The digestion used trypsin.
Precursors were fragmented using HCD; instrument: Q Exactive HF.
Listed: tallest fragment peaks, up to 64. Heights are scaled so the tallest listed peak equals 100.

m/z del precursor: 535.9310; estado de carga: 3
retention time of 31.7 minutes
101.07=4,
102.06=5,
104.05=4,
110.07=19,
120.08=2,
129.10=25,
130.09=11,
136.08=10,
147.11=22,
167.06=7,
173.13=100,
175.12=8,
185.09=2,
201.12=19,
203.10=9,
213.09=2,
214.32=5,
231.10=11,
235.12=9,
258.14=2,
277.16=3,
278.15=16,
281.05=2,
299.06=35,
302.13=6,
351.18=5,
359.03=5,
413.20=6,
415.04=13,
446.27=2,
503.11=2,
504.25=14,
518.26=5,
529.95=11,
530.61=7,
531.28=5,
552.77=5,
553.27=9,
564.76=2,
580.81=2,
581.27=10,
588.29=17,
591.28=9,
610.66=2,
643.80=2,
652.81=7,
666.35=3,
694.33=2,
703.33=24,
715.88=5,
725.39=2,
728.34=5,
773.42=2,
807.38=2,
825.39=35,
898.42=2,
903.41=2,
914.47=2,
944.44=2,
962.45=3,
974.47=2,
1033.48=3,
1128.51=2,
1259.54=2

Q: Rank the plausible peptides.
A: SLTEAAAHPHSPEMK (confident)

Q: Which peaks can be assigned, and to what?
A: 102.06 -> immonium E, 104.05 -> immonium M, 110.07 -> immonium H, 129.10 -> y1-H2O, 130.09 -> y1-NH3, 147.11 -> y1, 173.13 -> a2, 185.09 -> SP internal, 201.12 -> b2, 203.10 -> TE-CO internal, 213.09 -> TE-H2O internal, 231.10 -> TE internal, 235.12 -> HP internal, 278.15 -> y2, 302.13 -> TEA internal, 351.18 -> AAAH internal, 413.20 -> y7++, 504.25 -> y4, 552.77 -> y10++, 588.29 -> y11++, 591.28 -> y5, 643.80 -> y12-H2O++, 652.81 -> y12++, 694.33 -> y13-H2O++, 703.33 -> y13++, 728.34 -> y6, 807.38 -> y7-H2O, 825.39 -> y7, 944.44 -> y8-H2O, 962.45 -> y8, 1033.48 -> y9